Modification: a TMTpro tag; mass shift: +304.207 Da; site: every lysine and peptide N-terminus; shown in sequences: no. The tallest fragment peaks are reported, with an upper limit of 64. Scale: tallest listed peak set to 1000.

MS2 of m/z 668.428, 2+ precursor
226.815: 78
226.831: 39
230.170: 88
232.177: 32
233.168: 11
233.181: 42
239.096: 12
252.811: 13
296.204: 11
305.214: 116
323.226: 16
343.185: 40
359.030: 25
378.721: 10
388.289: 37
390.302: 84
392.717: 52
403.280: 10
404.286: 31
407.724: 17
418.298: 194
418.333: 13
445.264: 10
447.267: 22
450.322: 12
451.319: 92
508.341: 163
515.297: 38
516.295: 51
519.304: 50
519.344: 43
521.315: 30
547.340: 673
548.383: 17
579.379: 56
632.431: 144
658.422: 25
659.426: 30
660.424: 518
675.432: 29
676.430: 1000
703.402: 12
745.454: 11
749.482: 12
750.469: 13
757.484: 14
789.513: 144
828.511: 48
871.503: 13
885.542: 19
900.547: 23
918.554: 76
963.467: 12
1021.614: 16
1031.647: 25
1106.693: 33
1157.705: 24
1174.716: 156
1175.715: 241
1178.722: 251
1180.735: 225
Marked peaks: 676.43 = y4 | 547.34 = b2 | 660.42 = b3 | 418.30 = b1 | 508.34 = y2 | 789.51 = y5 | 632.43 = a3 | 305.21 = intact tag | 451.32 = y1 | 390.30 = a1 | 918.55 = y6 | 579.38 = y3 | 828.51 = b5 | 519.34 = a2 | 659.43 = precursor-H2O++ | 658.42 = y4-H2O | 885.54 = b6 | 757.48 = b4
ID: LQ(deam)IPAGK
Confidence: 99%
Modifications: deamidation on Q2
Chemical formula: C49[13C]14H108N10[15N]4O16
Calculated mass: 1334.8419 Da
Species: Bdellovibrio bacteriovorus
Measured neutral mass: 1334.841 Da

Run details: The peptides result from digestion with trypsin. Recorded on Orbitrap Fusion Lumos.